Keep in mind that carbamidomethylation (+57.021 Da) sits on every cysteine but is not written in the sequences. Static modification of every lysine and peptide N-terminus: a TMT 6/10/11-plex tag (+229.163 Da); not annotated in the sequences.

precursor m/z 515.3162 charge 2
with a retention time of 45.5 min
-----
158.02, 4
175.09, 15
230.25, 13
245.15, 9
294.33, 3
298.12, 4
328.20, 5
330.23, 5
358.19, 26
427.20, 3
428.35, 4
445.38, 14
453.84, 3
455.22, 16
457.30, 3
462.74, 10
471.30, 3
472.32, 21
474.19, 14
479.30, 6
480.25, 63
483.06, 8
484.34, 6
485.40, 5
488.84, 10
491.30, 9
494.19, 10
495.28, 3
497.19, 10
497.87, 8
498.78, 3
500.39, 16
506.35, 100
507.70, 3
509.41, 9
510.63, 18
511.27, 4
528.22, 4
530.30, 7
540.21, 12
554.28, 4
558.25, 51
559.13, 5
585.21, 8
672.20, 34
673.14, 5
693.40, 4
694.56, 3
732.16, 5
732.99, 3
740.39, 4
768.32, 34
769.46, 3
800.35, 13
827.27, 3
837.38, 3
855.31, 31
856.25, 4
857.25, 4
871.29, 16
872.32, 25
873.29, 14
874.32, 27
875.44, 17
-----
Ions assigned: 506.35 precursor-H2O++; 558.25 b3; 672.20 y6; 768.32 b5; 855.31 b6; 358.19 b1; 472.32 y4; 455.22 y4-NH3; 175.09 y1; 445.38 b2; 540.21 b3-H2O; 245.15 y2-NH3; 585.21 y5; 530.30 a3; 330.23 a1; 559.13 b3 13C; 673.14 y6 13C; 856.25 b6 13C; 740.39 a5; 158.02 y1-NH3; 837.38 b6-H2O; 769.46 b5 13C; 427.20 b2-H2O
Candidate sequences:
1. QSLPLSR [confident, 98%]
Mods: only the fixed ones
Elemental formula: C42[13C]4H81N12[15N]O13
Calculated monoisotopic mass: 1028.6181 Da
Precursor mass error: -0.3 ppm
Intensity explained: 51%

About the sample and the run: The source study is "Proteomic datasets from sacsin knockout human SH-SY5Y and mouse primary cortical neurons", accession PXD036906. Sample: Mus musculus. Enzyme: trypsin. The peptide ions were fragmented by CID. Expect fragment mass errors of up to 0.5 m/z.